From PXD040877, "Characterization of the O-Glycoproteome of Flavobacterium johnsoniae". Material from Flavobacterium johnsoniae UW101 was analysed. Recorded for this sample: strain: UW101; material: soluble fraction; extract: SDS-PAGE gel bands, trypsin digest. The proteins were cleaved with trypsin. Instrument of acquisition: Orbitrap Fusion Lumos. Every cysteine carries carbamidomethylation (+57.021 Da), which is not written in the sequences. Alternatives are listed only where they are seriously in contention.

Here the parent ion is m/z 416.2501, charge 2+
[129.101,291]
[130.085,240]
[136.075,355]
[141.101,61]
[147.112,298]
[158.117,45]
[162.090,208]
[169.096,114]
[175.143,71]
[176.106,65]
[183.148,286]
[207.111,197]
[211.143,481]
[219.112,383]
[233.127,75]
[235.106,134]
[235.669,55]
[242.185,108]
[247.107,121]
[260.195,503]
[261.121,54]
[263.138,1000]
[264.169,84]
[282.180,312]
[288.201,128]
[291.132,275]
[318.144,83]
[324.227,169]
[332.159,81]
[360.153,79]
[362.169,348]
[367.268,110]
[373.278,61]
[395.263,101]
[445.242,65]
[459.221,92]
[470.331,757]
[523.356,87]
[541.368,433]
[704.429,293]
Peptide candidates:
- (+26)-TYAPIIK 85%
Modifications: an acetaldehyde adduct on the N-terminus
Precursor mass error: -5.5 ppm
Cleavages seen: 6 of 6
Protein match: Phosphoribosylformylglycinamidine cyclo-ligase (Fjoh_2353, A5FHD4)
Location: 268-274
Taxon: Flavobacterium johnsoniae
Measured neutral mass: 830.486 Da
Peak labels:
mz,ion
147.11,y1+
260.20,y2+
373.28,y3+
470.33,y4+
235.67,y4++
541.37,y5+
704.43,y6+
291.13,b2+
362.17,b3+
459.22,b4+
129.10,y1-H2O+
130.09,y1-NH3+
242.19,y2-H2O+
263.14,a2+
141.10,internal AP-CO
169.10,internal AP
183.15,internal PI-CO
207.11,internal YA-CO
211.14,internal PI
235.11,internal YA
282.18,internal API
324.23,internal PII
332.16,internal YAP
395.26,internal APII
445.24,internal YAPI
136.08,Imm-Y